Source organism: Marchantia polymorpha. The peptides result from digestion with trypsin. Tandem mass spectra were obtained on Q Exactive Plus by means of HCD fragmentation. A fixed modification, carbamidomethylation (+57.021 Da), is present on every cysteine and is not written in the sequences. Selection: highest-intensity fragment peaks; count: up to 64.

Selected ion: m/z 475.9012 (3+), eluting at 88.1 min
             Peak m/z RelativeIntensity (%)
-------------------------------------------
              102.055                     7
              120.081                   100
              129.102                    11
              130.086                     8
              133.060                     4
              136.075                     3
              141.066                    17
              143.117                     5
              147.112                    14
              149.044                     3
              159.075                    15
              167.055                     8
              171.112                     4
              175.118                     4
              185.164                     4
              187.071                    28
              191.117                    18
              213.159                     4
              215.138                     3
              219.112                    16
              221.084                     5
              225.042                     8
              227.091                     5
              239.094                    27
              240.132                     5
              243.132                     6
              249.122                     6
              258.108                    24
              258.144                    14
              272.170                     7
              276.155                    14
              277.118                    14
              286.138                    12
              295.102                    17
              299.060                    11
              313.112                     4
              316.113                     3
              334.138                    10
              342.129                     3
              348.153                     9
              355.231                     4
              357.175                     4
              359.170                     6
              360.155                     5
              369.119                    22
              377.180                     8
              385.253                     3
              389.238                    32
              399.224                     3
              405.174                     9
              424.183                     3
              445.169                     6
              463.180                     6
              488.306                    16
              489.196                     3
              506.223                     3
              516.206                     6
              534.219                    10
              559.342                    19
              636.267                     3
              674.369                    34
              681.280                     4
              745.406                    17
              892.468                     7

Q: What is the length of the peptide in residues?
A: 13 residues long.

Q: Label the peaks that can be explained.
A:
102.055 → E immonium
120.081 → F immonium
129.102 → y1-H2O
130.086 → y1-NH3
143.117 → internal AV-CO
147.112 → y1
159.075 → a2
171.112 → internal AV
185.164 → internal VL-CO
187.071 → b2
191.117 → internal AF-CO
213.159 → internal VL
215.138 → internal LE-CO
219.112 → internal AF
243.132 → internal LE
249.122 → internal FE-CO
258.108 → b3
258.144 → y2-H2O
276.155 → y2
277.118 → internal FE
286.138 → internal DAV
334.138 → internal DAF
348.153 → internal AFE
357.175 → internal ADAV
377.180 → a4
389.238 → y3
399.224 → internal DAVL
405.174 → b4
424.183 → internal FEF
463.180 → internal DAFE
488.306 → y4
506.223 → a5
516.206 → b5-H2O
534.219 → b5
559.342 → y5
674.369 → y6
681.280 → b6
745.406 → y7
892.468 → y8

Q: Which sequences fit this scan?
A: ADAFEFADAVLEK (0.99)

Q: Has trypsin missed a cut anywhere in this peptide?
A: No missed sites.

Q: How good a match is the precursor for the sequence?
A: m/z calculated: 475.9014. Resulting error: -0.4 ppm.

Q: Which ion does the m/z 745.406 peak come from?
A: The peak at m/z 745.406 belongs to y7, i.e. the last 7 residues (ADAVLEK), charge 1+.